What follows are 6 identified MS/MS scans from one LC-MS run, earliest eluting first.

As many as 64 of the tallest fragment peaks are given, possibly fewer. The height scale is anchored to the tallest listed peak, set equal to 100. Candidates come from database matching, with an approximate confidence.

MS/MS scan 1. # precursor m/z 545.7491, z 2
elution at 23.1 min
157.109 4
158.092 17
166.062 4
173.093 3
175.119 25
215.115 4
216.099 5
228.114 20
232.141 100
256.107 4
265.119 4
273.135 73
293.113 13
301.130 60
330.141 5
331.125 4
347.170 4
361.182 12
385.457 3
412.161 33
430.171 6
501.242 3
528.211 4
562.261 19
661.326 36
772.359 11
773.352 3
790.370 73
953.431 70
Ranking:
- ADGGSERADGR, probable
Modified residues: none | Error: +3.4 ppm | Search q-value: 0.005 | Observed mass: 1089.484 Da
Marked peaks: y1+ +R (175.12); y2+ +G (232.14); y3+ +D (347.17); y7+ (790.37); y1-H2O+ (157.11); y1-NH3+ (158.09); y2-NH3+ (215.12); y3-NH3+ (330.14); y7-H2O+ (772.36); y7-NH3+ (773.35); a3+ (216.10); internal GGSE (331.13)

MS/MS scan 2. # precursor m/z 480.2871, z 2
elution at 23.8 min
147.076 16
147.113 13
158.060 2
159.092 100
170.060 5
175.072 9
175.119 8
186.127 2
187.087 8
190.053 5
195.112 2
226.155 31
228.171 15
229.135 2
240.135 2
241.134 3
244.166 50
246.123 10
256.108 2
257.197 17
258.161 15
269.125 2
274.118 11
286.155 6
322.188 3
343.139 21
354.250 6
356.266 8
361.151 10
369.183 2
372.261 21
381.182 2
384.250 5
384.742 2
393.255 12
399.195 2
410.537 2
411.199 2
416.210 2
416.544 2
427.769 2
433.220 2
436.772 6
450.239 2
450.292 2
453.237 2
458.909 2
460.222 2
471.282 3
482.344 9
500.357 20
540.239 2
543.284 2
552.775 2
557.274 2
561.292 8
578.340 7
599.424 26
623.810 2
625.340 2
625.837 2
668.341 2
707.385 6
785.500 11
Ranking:
- SSWVKKPK, secure
Modified residues: none | Error: -0.4 ppm | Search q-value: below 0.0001 | Observed mass: 958.560 Da
Marked peaks: y1+ +K (147.11); y2+ +P (244.17); y3+ +K (372.26); y4+ +K (500.36); y5+ +V (599.42); y6+ +W (785.50); y6++ (393.26); y7++ +S (436.77); b2+ +SS (175.07); b3+ +W (361.15); b4+ +V (460.22); y2-H2O+ (226.16); y3-H2O+ (354.25); y4-H2O+ (482.34); y6-NH3++ (384.74); y7-H2O++ (427.77); b3-H2O+ (343.14); a2+ (147.08); precursor-H2O++ (471.28); internal VK (228.17); internal SW-CO (246.12); internal SW-H2O (256.11); internal KK (257.20); internal WV-CO (258.16); internal SW (274.12); internal WV (286.16); internal VKK (356.27); Imm-W (159.09)

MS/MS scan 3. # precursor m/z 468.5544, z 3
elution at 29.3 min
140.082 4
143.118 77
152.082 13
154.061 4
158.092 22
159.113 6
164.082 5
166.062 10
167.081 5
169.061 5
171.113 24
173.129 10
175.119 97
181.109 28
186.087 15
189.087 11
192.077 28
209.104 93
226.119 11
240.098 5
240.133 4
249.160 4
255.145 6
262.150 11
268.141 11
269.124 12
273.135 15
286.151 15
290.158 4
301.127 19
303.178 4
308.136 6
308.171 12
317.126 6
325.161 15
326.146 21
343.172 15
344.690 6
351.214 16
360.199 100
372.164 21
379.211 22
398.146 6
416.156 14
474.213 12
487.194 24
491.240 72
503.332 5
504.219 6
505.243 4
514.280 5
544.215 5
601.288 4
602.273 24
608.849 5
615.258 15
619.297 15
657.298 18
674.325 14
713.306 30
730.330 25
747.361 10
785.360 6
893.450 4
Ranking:
- AVAHYDQQMGQR, secure
Modified residues: none | Error: +0.1 ppm | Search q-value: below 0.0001 | Observed mass: 1402.641 Da
Marked peaks: y1+ +R (175.12); y2+ +Q (303.18); y3+ +G (360.20); y4+ +M (491.24); y5+ +Q (619.30); y6+ +Q (747.36); b2+ +AV (171.11); b4+ +AH (379.21); b6+ +YD (657.30); b7+ +Q (785.36); y1-NH3+ (158.09); y2-NH3+ (286.15); y3-NH3+ (343.17); y4-NH3+ (474.21); y5-NH3+ (602.27); y6-NH3+ (730.33); y8-H2O++ (504.22); a2+ (143.12); a4+ (351.21); internal AH-CO (181.11); internal GQ (186.09); internal AH (209.10); internal HY-CO (273.14); internal HY (301.13); internal VAH (308.17); internal QMG (317.13); internal AHY (372.16); internal HYD (416.16); internal AHYD (487.19); internal HYDQ (544.22)

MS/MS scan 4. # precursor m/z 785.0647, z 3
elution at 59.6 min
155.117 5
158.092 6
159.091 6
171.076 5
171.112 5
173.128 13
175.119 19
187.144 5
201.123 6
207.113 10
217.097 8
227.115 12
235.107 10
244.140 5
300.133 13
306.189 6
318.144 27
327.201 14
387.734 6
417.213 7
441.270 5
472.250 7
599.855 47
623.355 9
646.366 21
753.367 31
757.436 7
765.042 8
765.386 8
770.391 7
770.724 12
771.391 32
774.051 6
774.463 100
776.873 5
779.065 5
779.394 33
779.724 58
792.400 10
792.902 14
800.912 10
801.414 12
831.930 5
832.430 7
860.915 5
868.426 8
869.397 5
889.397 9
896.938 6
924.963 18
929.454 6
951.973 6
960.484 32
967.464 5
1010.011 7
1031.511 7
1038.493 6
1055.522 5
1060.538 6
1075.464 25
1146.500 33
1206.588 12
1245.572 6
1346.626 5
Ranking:
- SRPRRETTYPAAVDWSAYAR, probable
Modified residues: none | Error: -0.0 ppm | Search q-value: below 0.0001 | Observed mass: 2352.172 Da
Marked peaks: y1+ +R (175.12); y6+ (753.37); y8+ +VD (967.46); y9+ +A (1038.49); y11+ +PA (1206.59); y18++ (1055.52); b2+ +SR (244.14); b5++ +PRR (327.20); b14++ (800.91); y1-NH3+ (158.09); b2-NH3+ (227.12); b14-NH3++ (792.40); precursor-H2O+++ (779.07); precursor-NH3+++ (779.39); Imm-W (159.09); precursor-NH3+++ M+1 (779.72); b14-NH3++ M+1 (792.90); b14++ M+1 (801.41)

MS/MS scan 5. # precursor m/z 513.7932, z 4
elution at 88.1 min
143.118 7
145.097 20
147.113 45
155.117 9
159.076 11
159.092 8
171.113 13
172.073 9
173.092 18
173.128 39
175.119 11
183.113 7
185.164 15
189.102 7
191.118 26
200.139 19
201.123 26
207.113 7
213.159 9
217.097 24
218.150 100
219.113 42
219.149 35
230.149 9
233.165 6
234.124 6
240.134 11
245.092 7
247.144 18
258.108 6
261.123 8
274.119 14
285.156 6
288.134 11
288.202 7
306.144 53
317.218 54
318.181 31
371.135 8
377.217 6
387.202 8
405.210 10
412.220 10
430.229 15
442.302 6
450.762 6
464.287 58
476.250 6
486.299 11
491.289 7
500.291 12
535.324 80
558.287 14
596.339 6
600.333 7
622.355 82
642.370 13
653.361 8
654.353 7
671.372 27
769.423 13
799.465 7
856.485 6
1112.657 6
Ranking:
- ATKEQLKTVLGNFSAFVAK, secure
Modified residues: none | Error: +1.1 ppm | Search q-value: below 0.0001 | Observed mass: 2051.144 Da
Marked peaks: y1+ +K (147.11); y2+ +A (218.15); y3+ +V (317.22); y4+ +F (464.29); y5+ +A (535.32); y6+ +S (622.36); y7+ +F (769.42); b2+ +AT (173.09); b4+ +KE (430.23); b5+ +Q (558.29); b6+ +L (671.37); b7+ +K (799.47); b8++ +T (450.76); b9++ +V (500.29); b10+ +L (1112.66); b12++ +GN (642.37); y2-H2O+ (200.14); y2-NH3+ (201.12); b4-H2O+ (412.22); b6-H2O+ (653.36); b9-H2O++ (491.29); a2+ (145.10); internal LG-CO (143.12); internal SA (159.08); internal LG (171.11); internal GN (172.07); internal VL-CO (185.16); internal AF-CO (191.12); internal VL (213.16); internal AF (219.11); internal FV-CO (219.15); internal TK (230.15); internal FV (247.14); internal EQ (258.11); internal LGN (285.16); internal FSA-H2O (288.13); internal FSA (306.14); internal AFV (318.18); internal SAFV (405.21); internal LKTV (442.30)

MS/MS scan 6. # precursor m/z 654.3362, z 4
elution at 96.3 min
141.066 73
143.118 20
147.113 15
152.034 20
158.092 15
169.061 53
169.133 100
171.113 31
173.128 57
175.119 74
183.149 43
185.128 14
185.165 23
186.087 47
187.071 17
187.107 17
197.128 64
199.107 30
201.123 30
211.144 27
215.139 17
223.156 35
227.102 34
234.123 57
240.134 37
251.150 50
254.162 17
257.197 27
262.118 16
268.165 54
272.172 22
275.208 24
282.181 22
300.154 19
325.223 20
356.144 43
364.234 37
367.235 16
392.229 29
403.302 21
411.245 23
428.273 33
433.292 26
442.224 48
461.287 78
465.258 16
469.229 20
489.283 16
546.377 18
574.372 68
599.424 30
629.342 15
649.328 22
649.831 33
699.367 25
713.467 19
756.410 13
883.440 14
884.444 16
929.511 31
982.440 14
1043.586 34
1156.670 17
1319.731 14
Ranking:
- NFKVSNTQDALVSIVDYYEPRR, probable
Modified residues: none | Error: -1.2 ppm | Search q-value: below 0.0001 | Observed mass: 2613.316 Da
Marked peaks: y1+ +R (175.12); y3+ +PR (428.27); y6+ +YYE (883.44); y6++ (442.22); y10++ (649.33); b2+ +NF (262.12); b4+ +KV (489.28); y1-NH3+ (158.09); y3-NH3+ (411.25); a2+ (234.12); a4+ (461.29); precursor-H2O++++ (649.83)

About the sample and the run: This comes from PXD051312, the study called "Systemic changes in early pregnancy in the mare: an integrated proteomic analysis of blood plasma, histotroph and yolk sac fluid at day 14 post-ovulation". Taxonomy: Equus caballus. The study examines systemic proteome changes in early equine pregnancy by comparing blood plasma from pregnant and non-pregnant Thoroughbred mares at day 14 after ovulation. Plasma results were aligned with proteomes of uterine fluid (histotroph) and conceptus yolk sac fluid from 14-day pregnant mares. Plasma lysed in Na2CO3 with inhibitors, sonicated, urea/thiourea denatured, reduced (DTT), alkylated (iodoacetamide), Lys-C/trypsin digested, lipids precipitated with formic acid, desalted; processed in batches of 12; LC-MS/MS on Orbitrap (Exactive Plus / Exploris 480). Peptides were produced with trypsin as the protease. The method of fragmentation was HCD.